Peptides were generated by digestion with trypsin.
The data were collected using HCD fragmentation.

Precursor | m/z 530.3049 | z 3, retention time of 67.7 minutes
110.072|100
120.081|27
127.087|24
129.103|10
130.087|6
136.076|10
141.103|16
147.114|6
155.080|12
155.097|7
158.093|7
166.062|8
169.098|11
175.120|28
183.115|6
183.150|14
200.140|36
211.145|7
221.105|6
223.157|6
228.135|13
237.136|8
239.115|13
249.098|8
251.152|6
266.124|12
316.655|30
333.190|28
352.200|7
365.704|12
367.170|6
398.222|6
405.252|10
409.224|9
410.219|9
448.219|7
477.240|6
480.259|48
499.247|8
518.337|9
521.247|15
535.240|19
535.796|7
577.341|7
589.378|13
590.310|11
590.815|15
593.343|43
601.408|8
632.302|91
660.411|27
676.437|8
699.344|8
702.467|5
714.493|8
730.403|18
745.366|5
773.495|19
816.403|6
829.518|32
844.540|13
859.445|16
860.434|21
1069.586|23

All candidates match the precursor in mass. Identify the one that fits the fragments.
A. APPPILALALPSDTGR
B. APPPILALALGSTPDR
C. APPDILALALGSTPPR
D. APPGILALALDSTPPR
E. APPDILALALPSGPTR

The answer is A. The number of matched b and y ions is 10 for A, 8 for B, 2 for C, 3 for D and 2 for E.

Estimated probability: 0.99
Interpreted peaks: 141.103 is a2, 158.093 is y1-NH3, 169.098 is b2, 175.120 is y1, 316.655 is y6(2+), 333.190 is y3, 405.252 is int(PPPI), 448.219 is y4, 518.337 is int(PPPIL), 589.378 is b6, 632.302 is y6, 660.411 is b7, 773.495 is b8, 844.540 is b9